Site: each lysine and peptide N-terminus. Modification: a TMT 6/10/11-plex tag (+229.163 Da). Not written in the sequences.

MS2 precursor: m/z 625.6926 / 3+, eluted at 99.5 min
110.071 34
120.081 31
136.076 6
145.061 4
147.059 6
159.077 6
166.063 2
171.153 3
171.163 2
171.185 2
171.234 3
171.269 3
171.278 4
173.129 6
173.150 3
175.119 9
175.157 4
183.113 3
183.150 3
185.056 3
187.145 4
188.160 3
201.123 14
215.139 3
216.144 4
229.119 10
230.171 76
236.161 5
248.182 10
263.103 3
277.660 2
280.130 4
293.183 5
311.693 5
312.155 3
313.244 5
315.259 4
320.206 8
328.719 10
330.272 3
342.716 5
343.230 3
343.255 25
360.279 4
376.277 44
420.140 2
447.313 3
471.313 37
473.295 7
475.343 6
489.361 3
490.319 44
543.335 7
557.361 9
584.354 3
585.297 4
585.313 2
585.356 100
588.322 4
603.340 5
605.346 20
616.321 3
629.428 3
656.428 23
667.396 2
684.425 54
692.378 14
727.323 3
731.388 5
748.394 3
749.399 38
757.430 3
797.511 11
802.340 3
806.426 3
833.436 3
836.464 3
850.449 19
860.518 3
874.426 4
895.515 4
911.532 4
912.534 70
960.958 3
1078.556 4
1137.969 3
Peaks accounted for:
ion	m/z
y1 +K	376.277
y2 +N	490.319
y3 +D	605.346
y4 +S	692.378
y5 +G	749.399
y6 +T	850.449
y8 +DL	1078.556
b1 +L	343.255
b2 +Q	471.313
b3 +N	585.356
b4 +V	684.425
b5 +L	797.511
b6 +D	912.534
y2-NH3	473.295
y3-NH3	588.322
y5-H2O	731.388
b4-NH3	667.396
b6-NH3	895.515
a1	315.259
a3	557.361
a4	656.428
internal GS	145.061
internal TG	159.077
internal LT-CO	187.145
internal LD-CO	201.123
internal LT	215.139
internal LD	229.119
tag ion	230.171
Proposed sequence: LQNVLDLTGSDNK
Confidence in the match: confident
Molecular formula: C75[13C]8H141N19[15N]2O27 | Calculated monoisotopic mass: 1874.0515 Da | Precursor error: +2.4 ppm | Explained intensity: 70% | Protein's organism: Homo sapiens | Neutral mass: 1874.056 Da | Order not fixed by the main ion series: none

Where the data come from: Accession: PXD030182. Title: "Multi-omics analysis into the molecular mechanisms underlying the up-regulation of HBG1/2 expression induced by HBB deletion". Biological source: Homo sapiens. The sample: strain: HUDEP2; material: cells; mixed conditions: wild type and HBB knockout. The sample was digested using trypsin. Instrument used: LTQ Orbitrap. Fragmentation used: HCD.